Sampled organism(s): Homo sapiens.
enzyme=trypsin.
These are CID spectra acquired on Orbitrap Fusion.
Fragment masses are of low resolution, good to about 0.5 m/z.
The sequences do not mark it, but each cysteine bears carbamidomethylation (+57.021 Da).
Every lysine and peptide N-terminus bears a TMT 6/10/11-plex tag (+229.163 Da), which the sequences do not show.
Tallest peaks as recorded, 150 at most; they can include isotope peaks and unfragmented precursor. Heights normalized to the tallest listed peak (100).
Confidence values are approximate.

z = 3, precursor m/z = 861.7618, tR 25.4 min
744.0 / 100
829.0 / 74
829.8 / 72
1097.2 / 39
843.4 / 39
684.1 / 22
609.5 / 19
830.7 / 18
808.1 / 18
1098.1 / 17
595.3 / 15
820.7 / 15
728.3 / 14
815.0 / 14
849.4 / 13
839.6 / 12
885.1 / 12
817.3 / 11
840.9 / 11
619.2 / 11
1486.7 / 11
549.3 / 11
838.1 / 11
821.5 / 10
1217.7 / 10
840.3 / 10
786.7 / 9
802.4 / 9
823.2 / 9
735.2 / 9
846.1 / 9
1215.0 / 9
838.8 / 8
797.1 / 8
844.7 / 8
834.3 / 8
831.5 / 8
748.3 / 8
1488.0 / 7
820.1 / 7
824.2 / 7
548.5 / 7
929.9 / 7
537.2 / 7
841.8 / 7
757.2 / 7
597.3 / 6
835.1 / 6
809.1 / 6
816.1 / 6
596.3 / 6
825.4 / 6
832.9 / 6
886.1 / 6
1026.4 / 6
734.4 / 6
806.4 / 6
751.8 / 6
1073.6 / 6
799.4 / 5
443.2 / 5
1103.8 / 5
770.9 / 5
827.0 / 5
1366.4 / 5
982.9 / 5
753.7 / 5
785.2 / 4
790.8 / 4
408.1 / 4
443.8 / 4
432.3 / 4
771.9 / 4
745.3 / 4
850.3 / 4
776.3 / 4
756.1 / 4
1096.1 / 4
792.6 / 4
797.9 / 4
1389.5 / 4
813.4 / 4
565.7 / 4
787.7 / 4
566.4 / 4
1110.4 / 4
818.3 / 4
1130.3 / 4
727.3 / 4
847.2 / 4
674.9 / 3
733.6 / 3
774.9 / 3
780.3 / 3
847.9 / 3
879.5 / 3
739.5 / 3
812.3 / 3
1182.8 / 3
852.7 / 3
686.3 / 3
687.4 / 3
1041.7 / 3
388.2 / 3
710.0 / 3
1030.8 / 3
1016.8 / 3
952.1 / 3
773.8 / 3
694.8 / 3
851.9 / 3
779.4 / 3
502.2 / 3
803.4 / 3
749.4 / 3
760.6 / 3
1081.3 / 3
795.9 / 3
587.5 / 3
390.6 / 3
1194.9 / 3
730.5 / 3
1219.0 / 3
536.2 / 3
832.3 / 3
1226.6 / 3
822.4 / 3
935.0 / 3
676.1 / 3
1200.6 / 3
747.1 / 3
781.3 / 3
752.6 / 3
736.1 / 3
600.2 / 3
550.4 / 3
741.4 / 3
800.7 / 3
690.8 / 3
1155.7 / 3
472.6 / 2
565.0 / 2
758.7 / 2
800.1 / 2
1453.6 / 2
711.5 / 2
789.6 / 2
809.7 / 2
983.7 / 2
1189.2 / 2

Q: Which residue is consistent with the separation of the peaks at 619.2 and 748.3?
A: The distance between the peaks is 129.1, which fits the residue mass of glutamate (E), 129.0.

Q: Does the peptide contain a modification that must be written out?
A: No, nothing to report.

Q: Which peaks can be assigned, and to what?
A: y6 at 619.2, y7 at 748.3, y10 at 1097.2, y10++ at 549.3, y13 at 1366.4, y13++ at 684.1, y14 at 1453.6, y16++ at 820.7, b5 at 1073.6, b7 at 1217.7, b7++ at 609.5, b10 at 1486.7, b10++ at 744.0, b12-H2O++ at 840.9, y8 or y17++ at 885.1, y7 M+1 at 749.4, y10 M+1 at 1098.1

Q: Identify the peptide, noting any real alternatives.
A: KVEEEGSPGDPDHEASTQGR [99%]

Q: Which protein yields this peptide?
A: Opioid growth factor receptor (OGFR, Q9NZT2), residues 309 to 328.

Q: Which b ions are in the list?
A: b5, b7 and b10.